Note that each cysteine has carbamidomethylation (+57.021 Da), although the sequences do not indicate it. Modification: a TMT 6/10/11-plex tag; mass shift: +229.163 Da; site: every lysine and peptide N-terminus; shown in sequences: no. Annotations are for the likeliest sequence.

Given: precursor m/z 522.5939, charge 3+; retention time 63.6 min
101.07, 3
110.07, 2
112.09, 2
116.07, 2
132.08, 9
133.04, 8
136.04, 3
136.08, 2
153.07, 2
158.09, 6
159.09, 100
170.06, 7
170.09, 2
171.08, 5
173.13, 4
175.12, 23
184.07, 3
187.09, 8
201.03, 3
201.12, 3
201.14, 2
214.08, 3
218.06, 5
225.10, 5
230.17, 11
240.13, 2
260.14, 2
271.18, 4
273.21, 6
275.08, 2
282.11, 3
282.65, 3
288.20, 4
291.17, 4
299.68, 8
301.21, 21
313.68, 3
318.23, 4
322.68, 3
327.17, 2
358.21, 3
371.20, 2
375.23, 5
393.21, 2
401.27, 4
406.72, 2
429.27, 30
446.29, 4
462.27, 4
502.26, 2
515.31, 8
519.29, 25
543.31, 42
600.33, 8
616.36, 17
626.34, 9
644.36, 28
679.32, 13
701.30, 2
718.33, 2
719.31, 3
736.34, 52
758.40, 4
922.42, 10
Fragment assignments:
175.12 y1 +R
288.20 y2 +L
375.23 y3 +S
462.27 y4 +S
519.29 y5 +G
679.32 y6 +C
736.34 y7 +G
922.42 y8 +W
301.21 b1 +A
429.27 b2 +Q
543.31 b3 +N
644.36 b4 +T
158.09 y1-NH3
271.18 y2-NH3
358.21 y3-NH3
502.26 y5-NH3
718.33 y7-H2O
719.31 y7-NH3
626.34 b4-H2O
273.21 a1
401.27 a2
515.31 a3
616.36 a4
173.13 int. SL-CO
201.12 int. SL
218.06 int. GC
275.08 int. GCG
101.07 immonium Q
112.09 immonium R-NH3
133.04 immonium C(cam)
159.09 immonium W
230.17 whole tag
Ranking: {"AQNTWGCGSSLR": 0.99}
PTMs: only the fixed ones; Bonds covered: 11 of 11; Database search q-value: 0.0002; Organism: Mus musculus; Observed mass: 1564.760 Da; Order not fixed by the main ion series: none

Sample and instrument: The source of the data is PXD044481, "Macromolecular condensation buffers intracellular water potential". organism=Mus musculus. Sample conditions: material: primary lung fibroblasts; tmt channels: control, hypoosmotic, hyperosmotic, low temperature, high temperature (duplicates) mixed in one run. The digesting enzyme was trypsin. Acquisition: HCD on Q Exactive.